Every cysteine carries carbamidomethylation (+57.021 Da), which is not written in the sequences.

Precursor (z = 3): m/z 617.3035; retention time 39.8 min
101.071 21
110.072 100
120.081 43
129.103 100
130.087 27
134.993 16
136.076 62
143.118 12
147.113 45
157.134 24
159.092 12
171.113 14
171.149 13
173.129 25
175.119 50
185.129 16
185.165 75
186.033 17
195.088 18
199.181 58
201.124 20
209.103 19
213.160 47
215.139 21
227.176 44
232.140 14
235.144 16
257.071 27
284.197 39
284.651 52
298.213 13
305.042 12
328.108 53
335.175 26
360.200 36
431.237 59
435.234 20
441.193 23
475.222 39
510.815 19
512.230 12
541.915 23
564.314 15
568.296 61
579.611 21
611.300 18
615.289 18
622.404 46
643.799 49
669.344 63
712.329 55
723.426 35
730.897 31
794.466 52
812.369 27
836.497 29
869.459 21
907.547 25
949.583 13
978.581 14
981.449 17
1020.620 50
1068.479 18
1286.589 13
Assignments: 175.119: y1 +R, 360.200: y3 +GQ, 431.237: y4 +A, 568.296: y5 +H, 284.651: y5^2+, 669.344: y6 +T, 335.175: y6^2+, 869.459: y8 +SL, 435.234: y8^2+, 615.289: y12^2+, 1286.589: y13 +G, 643.799: y13^2+, 712.329: y14^2+ +H, 812.369: y16^2+ +AE, 541.915: y16^3+, 579.611: y17^3+ +L, 227.176: b2 +LL, 298.213: b3 +A, 564.314: b5 +EH, 981.449: b10, 1068.479: b11 +S, 199.181: a2, 611.300: parent-H2O^3+, 157.134: int. LA-CO, 173.129: int. SL-CO, 185.129: int. LA, 195.088: int. HG, 201.124: int. SL, 209.103: int. HA, 215.139: int. LT, 101.071: immonium Q, 110.072: immonium H
Interpretation: LLAEHGGGMDSLTHAGQR (0.99)
Elemental formula: C76H124N26O26S
Precursor mass error: -0.8 ppm
Matched intensity: 50%
Bond coverage: 13 of 17
Observed mass: 1848.889 Da
Stretches of unproven order: G7-D10, G16-Q17

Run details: The sample is from Homo sapiens. Sample conditions: material: bladder tissue; method: LC-MS/MS, Q Exactive HF. Digestion: trypsin. The technique used to fragment the peptides was HCD.